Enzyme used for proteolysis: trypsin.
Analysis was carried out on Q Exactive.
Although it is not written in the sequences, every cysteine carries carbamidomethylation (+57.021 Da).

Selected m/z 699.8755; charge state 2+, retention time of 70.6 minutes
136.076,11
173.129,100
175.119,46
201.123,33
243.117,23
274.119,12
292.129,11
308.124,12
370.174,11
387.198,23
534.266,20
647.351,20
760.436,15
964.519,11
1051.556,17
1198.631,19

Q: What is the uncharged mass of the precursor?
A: 1397.736 Da, which is the difference m/z − 1.00728 multiplied by 2.

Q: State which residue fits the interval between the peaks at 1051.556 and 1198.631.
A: A difference of 147.075 is observed; it matches phenylalanine (F), residue mass 147.068.

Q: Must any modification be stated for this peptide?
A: None.

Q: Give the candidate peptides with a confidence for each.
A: SIFSGFLLFPDR
Certainty: 99%

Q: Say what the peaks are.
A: 175.119 y1 | 387.198 y3 | 534.266 y4 | 647.351 y5 | 760.436 y6 | 964.519 y8 | 1051.556 y9 | 1198.631 y10 | 201.123 b2 | 370.174 y3-NH3 | 173.129 a2 | 274.119 internal FSG-H2O | 292.129 internal FSG

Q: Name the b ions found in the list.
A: b2.

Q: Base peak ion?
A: You are looking at a2 at m/z 173.129, which corresponds to the first 2 residues (SI), charge 1+, minus CO.